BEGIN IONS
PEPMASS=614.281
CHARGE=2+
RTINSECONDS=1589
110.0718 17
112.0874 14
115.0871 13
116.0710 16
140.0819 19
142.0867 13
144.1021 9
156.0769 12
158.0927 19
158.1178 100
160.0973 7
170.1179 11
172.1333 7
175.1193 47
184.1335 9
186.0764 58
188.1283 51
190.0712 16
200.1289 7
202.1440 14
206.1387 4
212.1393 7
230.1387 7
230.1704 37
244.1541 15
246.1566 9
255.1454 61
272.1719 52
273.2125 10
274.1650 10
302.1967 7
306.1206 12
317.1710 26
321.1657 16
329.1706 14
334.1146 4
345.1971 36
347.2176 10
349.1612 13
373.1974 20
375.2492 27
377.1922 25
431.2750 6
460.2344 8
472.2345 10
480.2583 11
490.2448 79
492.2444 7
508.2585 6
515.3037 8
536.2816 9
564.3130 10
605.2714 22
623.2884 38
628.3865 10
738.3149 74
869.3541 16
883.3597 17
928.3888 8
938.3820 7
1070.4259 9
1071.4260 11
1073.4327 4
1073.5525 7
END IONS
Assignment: (+229.16)-DYDDMSPR
Probability: 0.99
Competing matches: nothing close
Modifications: a TMT 6/10/11-plex tag on the N-terminus; Molecular formula: C48[13C]4H79N12[15N]O19S; Cleavages seen: 7 of 7; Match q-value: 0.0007; From protein: Heterogeneous nuclear ribonucleoprotein K (Hnrnpk, P61979); Residues: 279-286; Taxon: Mus musculus; Observed mass: 1226.547 Da
Annotated peaks: {"immonium R-NH3": 112.09, "y1-NH3": 158.09, "y1": 175.12, "intact tag": 230.17, "y2-NH3": 255.15, "y2": 272.17, "b1": 345.20, "y4-H2O": 472.23, "y4": 490.24, "b2": 508.26, "y5": 605.27, "b3": 623.29, "b4": 738.31, "b5": 869.35, "y7": 883.36, "b6-H2O": 938.38}

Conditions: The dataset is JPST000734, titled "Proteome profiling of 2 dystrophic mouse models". Species: Mus musculus. Experimental condition: strain: C57BL/6 background; material: tibialis anterior muscle; health: mixed: healthy and Duchenne muscular dystrophy models; time: 80 weeks of age; multiplexed genotypes: wild type, mdx, mdx52 (3 mice each); fraction: IEF fraction 07. The proteins had been digested by trypsin. Fragment spectra were generated by HCD and measured on Q Exactive.